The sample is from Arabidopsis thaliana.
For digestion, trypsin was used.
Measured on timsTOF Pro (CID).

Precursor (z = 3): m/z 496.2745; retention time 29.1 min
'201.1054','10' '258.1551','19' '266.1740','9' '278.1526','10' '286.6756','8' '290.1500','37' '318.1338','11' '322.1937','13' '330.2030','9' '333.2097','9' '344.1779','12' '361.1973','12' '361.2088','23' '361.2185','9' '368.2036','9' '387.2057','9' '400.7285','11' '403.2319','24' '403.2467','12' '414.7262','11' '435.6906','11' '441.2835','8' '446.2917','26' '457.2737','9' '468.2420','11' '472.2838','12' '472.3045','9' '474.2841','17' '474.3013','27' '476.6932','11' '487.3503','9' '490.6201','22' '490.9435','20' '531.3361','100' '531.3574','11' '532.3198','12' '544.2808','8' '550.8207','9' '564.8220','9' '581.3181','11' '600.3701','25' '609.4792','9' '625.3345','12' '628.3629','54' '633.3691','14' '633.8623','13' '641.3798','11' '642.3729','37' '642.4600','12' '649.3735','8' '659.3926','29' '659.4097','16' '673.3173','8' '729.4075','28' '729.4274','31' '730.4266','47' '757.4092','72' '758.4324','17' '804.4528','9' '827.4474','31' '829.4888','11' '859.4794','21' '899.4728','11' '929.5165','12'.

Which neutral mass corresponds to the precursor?
That works out to 1485.802 Da: (m/z − 1.00728) × 3.

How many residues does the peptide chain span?
Length: 13 residues.

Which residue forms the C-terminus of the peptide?
R = arginine.

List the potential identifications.
GFRLPGEAQKIDR
Confidence in the match: 0.99

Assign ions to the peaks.
mz,ion
290.1500,y2 +DR
403.2319,y3 +I
531.3361,y4 +K
266.1740,y4^2
659.3926,y5 +Q
330.2030,y5^2
730.4266,y6 +A
859.4794,y7 +E
361.1973,b3 +GFR
474.2841,b4 +L
628.3629,b6 +PG
757.4092,b7 +E
414.7262,b8^2 +A
641.3798,y5-18
642.3729,y5-17
899.4728,y8-17
633.3691,y11-17^2
344.1779,b3-17
333.2097,a3
446.2917,a4
600.3701,a6
729.4075,a7
441.2835,int(AQKI)

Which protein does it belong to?
Brefeldin A-inhibited guanine nucleotide-exchange protein 1 (BIG1, F4JSZ5), residues 628 to 640 (shared; other genes: 18).